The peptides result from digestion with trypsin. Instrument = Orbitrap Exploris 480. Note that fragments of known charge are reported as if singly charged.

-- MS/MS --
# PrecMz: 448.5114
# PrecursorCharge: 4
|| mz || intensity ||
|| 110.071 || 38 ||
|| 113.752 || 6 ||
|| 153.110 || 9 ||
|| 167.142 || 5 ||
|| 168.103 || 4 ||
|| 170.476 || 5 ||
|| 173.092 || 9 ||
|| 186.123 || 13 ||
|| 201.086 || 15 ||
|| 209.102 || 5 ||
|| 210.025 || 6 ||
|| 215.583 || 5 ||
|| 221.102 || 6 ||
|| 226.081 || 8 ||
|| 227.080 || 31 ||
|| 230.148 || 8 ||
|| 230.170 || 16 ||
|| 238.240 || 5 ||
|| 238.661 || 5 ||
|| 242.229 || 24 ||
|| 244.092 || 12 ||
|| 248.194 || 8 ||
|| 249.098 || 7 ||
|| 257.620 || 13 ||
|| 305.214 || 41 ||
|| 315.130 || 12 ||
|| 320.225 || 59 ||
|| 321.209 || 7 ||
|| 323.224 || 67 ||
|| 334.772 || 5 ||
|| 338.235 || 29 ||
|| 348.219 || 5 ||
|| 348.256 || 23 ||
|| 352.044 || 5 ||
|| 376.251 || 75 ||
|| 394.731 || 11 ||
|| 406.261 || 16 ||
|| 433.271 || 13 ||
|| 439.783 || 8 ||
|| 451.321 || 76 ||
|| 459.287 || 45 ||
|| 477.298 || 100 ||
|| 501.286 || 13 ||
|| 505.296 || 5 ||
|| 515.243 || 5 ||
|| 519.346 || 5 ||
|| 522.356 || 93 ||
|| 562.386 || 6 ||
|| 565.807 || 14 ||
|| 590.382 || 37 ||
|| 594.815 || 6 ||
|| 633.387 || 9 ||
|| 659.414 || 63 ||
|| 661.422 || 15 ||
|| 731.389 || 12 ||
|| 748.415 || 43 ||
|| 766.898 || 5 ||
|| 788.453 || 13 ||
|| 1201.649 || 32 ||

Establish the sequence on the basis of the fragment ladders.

The precursor's neutral mass is 1790.016 Da, given m/z 448.5114 and charge 4+.

The y-ion series, read from the C-terminus, with a start of 19.018 (water plus a proton):
y1 451.321: +432.303 = K(+304.21)
y2 522.356: +71.035 = A
y3 659.414: +137.058 = H
y4 788.453: +129.039 = E
y ion 1201.649: +413.196 = an unresolved gap
The gap from the last y ion to the whole peptide (MH+) is 589.37, which corresponds to possibly V + W, after taking off the terminal +304.21 (order not shown)

b series read N-terminus first; origin at a proton (1.007):
b1 376.251: +375.244 = A with the terminal +304.21
b2 477.298: +101.047 = T
b3 590.382: +113.084 = L/I
b4 661.422: +71.040 = A

The complement of y 788.453 lies 342.16 from b 661.422: an unresolved gap

These steps get as far as [+304.2071]-ATLA(342.16 Da)EHAK[+304.2071], leaving the gaps open. Read L as L or I.

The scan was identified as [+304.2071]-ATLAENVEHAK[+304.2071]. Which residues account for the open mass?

ENV accounts for the 342.16 gap (calc. 342.154).
Whole peptide: calculated 1790.018 Da, measured 1790.016.

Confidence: high, 99%
What each peak is: 110.07 is immonium H | 173.09 is internal AE-CO | 201.09 is internal AE | 209.10 is internal HA | 226.08 is internal EN-H2O | 244.09 is internal EN | 305.21 is cleaved tag | 315.13 is internal AEN | 348.26 is a1 | 376.25 is b1 | 394.73 is y4 2+ | 451.32 is y1 | 459.29 is b2-H2O | 477.30 is b2 | 501.29 is y6 2+ | 522.36 is y2 | 562.39 is a3 | 565.81 is y7 2+ | 590.38 is b3 | 659.41 is y3 | 661.42 is b4 | 788.45 is y4 | 1201.65 is y8